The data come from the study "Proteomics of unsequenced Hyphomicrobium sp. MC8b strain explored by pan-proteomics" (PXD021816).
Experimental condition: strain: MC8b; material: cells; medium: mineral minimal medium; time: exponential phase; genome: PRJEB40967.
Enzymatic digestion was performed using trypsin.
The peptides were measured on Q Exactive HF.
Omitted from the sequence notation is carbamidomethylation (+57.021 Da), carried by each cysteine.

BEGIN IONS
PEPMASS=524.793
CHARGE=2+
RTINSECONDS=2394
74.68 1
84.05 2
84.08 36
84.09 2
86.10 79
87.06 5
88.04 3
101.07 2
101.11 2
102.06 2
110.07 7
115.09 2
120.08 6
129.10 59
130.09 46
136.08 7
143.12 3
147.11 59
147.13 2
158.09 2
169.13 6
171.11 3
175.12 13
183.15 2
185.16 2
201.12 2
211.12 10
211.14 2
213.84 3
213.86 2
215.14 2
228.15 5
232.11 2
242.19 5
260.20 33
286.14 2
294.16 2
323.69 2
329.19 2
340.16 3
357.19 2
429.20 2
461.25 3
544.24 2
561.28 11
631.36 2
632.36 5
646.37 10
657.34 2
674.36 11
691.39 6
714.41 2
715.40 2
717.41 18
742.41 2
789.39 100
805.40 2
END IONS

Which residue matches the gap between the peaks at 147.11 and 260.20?
The gap equals 113.09 and corresponds to leucine or isoleucine (L/I), which has a residue mass of 113.08.

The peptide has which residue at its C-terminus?
K = lysine.

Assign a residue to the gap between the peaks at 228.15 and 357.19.
Peak-to-peak difference 129.04; matches glutamate (E), residue mass 129.04.

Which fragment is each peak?
147.11 y1 +K, 260.20 y2 +I, 228.15 b2 +AR, 357.19 b3 +E, 561.28 b5 +FG, 674.36 b6 +L, 789.39 b7 +D, 129.10 y1-H2O, 130.09 y1-NH3, 242.19 y2-H2O, 211.12 b2-NH3, 340.16 b3-NH3, 329.19 a3, 646.37 a6, 143.12 internal-GL-CO, 171.11 internal-GL, 286.14 internal-GLD, 84.05 imm. E-H2O, 84.08 imm. K-NH3, 86.10 imm. L/I, 88.04 imm. D, 101.11 imm. K, 102.06 imm. E, 120.08 imm. F

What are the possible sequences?
AREFGLDIK
Assignment confidence: confident
Lower-ranked matches: none in contention